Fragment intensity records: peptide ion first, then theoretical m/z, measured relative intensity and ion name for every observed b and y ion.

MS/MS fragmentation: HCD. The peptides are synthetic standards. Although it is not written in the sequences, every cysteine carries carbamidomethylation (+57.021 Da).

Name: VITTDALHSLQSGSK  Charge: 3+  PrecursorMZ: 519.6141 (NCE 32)
147.113 5 y1
213.160 20 b2
234.145 4 y2
291.166 4 y3
314.207 2 b3
378.198 9 y4
422.220 12 y8++
469.751 1 b9++
478.762 3 y9++
506.257 4 y5
514.280 10 y10++
571.794 13 y11++
619.341 6 y6
622.318 20 y12++
672.841 100 y13++
706.373 26 y7
729.383 11 y14++
843.432 33 y8
938.494 1 b9
956.516 8 y9
1027.553 3 y10
1142.580 6 y11
1243.628 1 y12

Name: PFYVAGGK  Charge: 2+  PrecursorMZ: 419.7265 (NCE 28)
147.113 12 y1
204.134 6 y2
216.134 2 y5++
245.128 41 b2
261.156 20 y3
332.193 32 y4
408.192 11 b3
431.261 27 y5
507.260 3 b4
594.325 100 y6
741.393 87 y7

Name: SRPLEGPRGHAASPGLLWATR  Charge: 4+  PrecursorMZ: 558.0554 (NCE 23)
175.119 5 y1
267.145 12 y4++
276.167 6 y2
323.687 15 y5++
347.204 27 y3
380.229 4 y6++
386.876 6 b11+++
410.555 13 b12+++
439.565 41 b13+++
457.266 85 y8++
471.916 6 b14+++
490.924 50 b15+++
500.782 19 y9++
528.618 52 b16+++
533.283 93 y4
544.291 18 b10++
549.634 4 y16+++
566.313 52 b17+++
579.810 8 b11++
583.320 4 b5
615.329 34 b12++
628.339 12 b18+++
646.367 40 y5
652.018 4 b19+++
658.845 100 b13++
707.371 5 b14++
735.882 39 b15++
737.394 5 b7
759.451 6 y6
792.424 57 b16++
816.473 14 y7
848.966 26 b17++
913.525 17 y8
1000.557 3 y9

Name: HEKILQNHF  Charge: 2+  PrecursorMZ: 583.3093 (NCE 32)
166.086 25 y1
267.109 100 b2
303.145 38 y2
500.770 46 b8++
545.247 12 y4
658.331 37 y5
771.415 17 y6
863.473 26 b7
899.510 73 y7
1028.552 36 y8

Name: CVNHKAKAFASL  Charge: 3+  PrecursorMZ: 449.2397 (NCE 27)
132.102 80 y1
219.134 38 y2
260.106 9 b2
528.774 20 b9++
543.806 11 y10++
564.293 58 b10++
607.809 100 b11++
707.409 8 y7

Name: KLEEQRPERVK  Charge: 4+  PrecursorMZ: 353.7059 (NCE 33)
147.113 6 y1
201.645 1 y3++
242.186 2 b2
246.181 3 y2
250.639 1 b4++
304.851 2 y7+++
314.692 6 y5++
371.229 1 b3
392.719 20 b6++
402.282 7 y3
428.574 1 y10+++
456.772 39 y7++
505.767 2 b8++
521.294 51 y8++
531.325 5 y4
585.815 100 y9++
628.378 30 y5

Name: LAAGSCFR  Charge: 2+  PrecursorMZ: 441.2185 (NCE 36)
175.119 21 y1
185.128 46 b2
256.166 1 b3
285.129 2 y4++
322.187 9 y2
482.218 9 y3
569.250 14 y4
626.271 54 y5
697.309 100 y6
768.346 52 y7

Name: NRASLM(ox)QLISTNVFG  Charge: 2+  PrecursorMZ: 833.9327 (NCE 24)
223.108 9 y2
322.176 3 y3
465.745 12 b8++
522.287 13 b9++
542.305 2 b5
565.803 7 b10++
624.299 6 y6
673.348 22 b12++
689.340 3 b6
722.882 100 b13++
737.383 2 y7
796.417 5 b14++
817.398 6 b7
930.483 12 b8
1043.567 48 b9
1125.561 2 y10
1130.599 8 b10
1231.646 7 b11
1345.689 6 b12
1444.758 9 b13

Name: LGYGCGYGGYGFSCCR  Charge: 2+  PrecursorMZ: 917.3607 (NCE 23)
175.119 15 y1
551.228 20 b5
582.212 40 y4
729.281 28 y5
750.776 41 y13++
786.302 63 y6
832.308 58 y14++
860.819 39 y15++
949.365 24 y7
1006.387 43 y8
1048.419 16 b10
1063.408 100 y9
1226.472 37 y10
1283.493 58 y11
1443.524 18 y12
1500.545 23 y13

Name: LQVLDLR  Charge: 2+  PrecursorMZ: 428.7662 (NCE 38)
175.119 27 y1
242.150 19 b2
288.203 100 y2
403.230 9 y3
516.314 14 y4
615.382 31 y5
743.441 5 y6